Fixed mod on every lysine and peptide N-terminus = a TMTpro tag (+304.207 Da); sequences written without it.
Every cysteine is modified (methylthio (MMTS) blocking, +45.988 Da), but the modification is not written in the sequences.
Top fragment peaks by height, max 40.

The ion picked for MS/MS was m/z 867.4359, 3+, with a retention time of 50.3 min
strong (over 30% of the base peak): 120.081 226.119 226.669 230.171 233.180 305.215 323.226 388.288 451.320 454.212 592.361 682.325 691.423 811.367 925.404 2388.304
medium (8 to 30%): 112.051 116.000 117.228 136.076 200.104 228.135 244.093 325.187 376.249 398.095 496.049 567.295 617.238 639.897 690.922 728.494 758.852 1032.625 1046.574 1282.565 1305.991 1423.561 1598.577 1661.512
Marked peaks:
| m/z | ion |
|---|---|
| 451.320 | y1 |
| 1032.625 | y3 |
| 454.212 | b1 |
| 567.295 | b2 |
| 682.325 | b3 |
| 811.367 | b4 |
| 925.404 | b5 |
| 1282.565 | b8 |
| 305.215 | whole tag |
Top candidate: CLDENLEDASQCKK
Est. probability: 99%
Modifications: only the fixed ones; Chemical formula: C89[13C]21H185N21[15N]6O35S4; Mass error: -3.0 ppm; Explained intensity: 35%; Backbone bonds with an ion: 8 of 13; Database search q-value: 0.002; Protein: Cytochrome c oxidase assembly factor 6 homolog (COA6, Q5JTJ3); Location: 68-81; Protein's organism: Homo sapiens

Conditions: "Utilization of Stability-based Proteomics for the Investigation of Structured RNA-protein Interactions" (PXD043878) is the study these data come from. Sample source (organism): Homo sapiens. The sample: strain: LNCaP; material: nuclear lysate. The protease used was trypsin. Acquired on Orbitrap Exploris 480 with HCD.